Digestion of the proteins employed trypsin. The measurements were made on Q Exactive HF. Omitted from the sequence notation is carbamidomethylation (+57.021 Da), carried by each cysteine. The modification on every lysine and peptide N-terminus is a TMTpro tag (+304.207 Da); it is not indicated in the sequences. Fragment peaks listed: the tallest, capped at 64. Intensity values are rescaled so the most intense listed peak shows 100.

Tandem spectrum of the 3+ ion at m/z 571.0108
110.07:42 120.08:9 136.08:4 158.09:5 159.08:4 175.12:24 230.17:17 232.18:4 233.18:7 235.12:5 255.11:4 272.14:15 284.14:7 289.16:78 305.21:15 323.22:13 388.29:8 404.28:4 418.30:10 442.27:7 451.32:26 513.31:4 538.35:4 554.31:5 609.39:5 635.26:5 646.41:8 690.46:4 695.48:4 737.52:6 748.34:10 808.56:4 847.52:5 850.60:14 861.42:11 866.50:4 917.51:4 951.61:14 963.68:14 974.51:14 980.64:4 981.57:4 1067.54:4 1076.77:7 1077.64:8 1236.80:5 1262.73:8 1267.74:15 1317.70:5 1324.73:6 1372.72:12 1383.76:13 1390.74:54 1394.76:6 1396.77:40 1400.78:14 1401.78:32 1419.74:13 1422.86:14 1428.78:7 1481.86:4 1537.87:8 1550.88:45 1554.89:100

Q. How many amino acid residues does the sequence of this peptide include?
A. Residue count: 9.

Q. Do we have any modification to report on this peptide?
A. Nope.

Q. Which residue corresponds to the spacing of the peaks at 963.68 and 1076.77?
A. The residue matching the gap of 113.09 is leucine or isoleucine (L/I), residue mass 113.08.

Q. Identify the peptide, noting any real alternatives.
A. KLILCADNR (0.99)

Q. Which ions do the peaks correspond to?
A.
158.09  y1-NH3
175.12  y1
272.14  y2-NH3
289.16  y2
305.21  tag ion
635.26  y5
737.52  b1
748.34  y6
850.60  b2
861.42  y7
963.68  b3
974.51  y8
1076.77  b4
1236.80  b5
1422.86  b7

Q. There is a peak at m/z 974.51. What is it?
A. m/z 974.51, ion y8, the last 8 residues (LILCADNR), charge 1+.